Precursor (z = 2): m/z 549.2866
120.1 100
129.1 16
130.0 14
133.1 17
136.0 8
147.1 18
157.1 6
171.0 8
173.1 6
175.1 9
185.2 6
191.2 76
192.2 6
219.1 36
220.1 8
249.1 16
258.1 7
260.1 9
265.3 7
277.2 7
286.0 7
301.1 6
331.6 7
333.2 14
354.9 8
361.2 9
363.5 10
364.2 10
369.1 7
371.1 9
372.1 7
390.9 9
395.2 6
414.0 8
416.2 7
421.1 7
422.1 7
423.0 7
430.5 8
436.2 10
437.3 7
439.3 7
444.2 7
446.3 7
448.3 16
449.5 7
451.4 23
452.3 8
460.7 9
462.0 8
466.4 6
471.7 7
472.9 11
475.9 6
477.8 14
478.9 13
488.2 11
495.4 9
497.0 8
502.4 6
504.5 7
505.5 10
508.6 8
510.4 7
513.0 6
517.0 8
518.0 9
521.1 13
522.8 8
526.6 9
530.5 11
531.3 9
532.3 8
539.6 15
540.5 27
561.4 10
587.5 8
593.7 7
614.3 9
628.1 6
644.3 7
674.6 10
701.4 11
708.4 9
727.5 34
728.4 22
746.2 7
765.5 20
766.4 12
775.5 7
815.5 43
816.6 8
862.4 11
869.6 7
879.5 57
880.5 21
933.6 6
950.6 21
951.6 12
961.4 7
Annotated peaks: 129.1 y1-18 | 147.1 y1 | 191.2 a2 | 219.1 b2 | 260.1 y2 | 333.2 b3 | 361.2 y3 | 448.3 y4 | 449.5 y4 iso1 | 475.9 y9(2+) | 540.5 precursor-18(2+) | 561.4 y5 | 708.4 y6 | 765.5 y7 | 766.4 y7 iso1 | 862.4 y8-17 | 879.5 y8 | 880.5 y8 iso1 | 950.6 y9
Match: FANGM[+15.9949]LSTLK
Confidence in the match: 0.99
PTMs: oxidation on M5; Elemental formula: C48H80N12O15S; Precursor mass error: -0.0 ppm; Explained intensity: 31%; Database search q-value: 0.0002; Taxon: Methanothrix soehngenii

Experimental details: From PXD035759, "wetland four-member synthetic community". Cell pellets lysed in SDS/DTT buffer at 60 °C, TCA/acetone precipitation, filter-aided sample preparation with Trypsin/LysC digestion; 2D-LC-MS/MS, label-free, on an Orbitrap instrument. The sample: organism: Ruminiclostridium cellulolyticum + Desulfovibrio vulgaris + Methanospirillum hungatei + Methanosaeta concilii; strain: H10 + Hildenborough + JF-1 + GP6; material: cells (quad-culture cell pellet); medium: modified VM medium with 10 g/L cellulose. Protease used: trypsin. Acquired on LTQ Orbitrap Elite with HCD. Expect fragment mass errors of up to 0.5 m/z.